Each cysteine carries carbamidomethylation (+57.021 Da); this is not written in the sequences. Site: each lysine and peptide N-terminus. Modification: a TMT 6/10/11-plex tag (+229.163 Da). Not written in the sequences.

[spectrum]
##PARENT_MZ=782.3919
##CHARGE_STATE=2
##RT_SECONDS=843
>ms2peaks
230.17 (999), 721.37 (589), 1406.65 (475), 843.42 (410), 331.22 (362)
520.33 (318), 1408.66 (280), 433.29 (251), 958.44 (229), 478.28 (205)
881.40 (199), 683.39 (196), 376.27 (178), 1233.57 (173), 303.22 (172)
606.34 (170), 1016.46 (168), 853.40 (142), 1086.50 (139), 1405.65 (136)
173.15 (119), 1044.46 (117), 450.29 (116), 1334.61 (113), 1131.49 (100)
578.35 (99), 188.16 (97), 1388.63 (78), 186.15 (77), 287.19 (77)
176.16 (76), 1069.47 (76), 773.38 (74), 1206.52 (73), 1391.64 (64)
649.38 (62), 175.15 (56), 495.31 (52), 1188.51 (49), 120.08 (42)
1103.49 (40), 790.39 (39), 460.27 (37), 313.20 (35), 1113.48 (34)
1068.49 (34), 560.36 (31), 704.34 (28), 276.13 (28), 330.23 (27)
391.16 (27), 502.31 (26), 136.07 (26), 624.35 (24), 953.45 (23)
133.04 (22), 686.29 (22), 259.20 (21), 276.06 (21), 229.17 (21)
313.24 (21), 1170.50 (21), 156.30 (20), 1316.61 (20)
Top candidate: TFQDCYSGK
Estimated probability: 99%
Formula: C63[13C]8H108N14[15N]2O21S | Bonds covered: 8 of 8 | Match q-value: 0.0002 | Measured neutral mass: 1562.769 Da | Order not fixed by the main ion series: none
Assigned peaks: Imm-F at 120.08, Imm-C(cam) at 133.04, Imm-Y at 136.07, whole tag at 230.17, DC internal at 276.06, FQ internal at 276.13, a1 at 303.22, b1 at 331.22, y1 at 376.27, FQD internal at 391.16, y2 at 433.29, a2 at 450.29, b2-H2O at 460.27, b2 at 478.28, y3-H2O at 502.31, y3 at 520.33, a3 at 578.35, b3 at 606.34, y4 at 683.39, b4-NH3 at 704.34, b4 at 721.37, precursor-H2O++ at 773.38, y5 at 843.42, a5 at 853.40, b5 at 881.40, y6 at 958.44, a6 at 1016.46, b6 at 1044.46, y7-H2O at 1068.49, y7-NH3 at 1069.47, y7 at 1086.50, a7 at 1103.49, b7-H2O at 1113.48, b7 at 1131.49, b8-H2O at 1170.50, b8 at 1188.51, y8 at 1233.57

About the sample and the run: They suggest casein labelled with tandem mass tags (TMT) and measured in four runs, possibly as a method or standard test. Peptides were produced with trypsin as the protease. Fragmentation mode: HCD.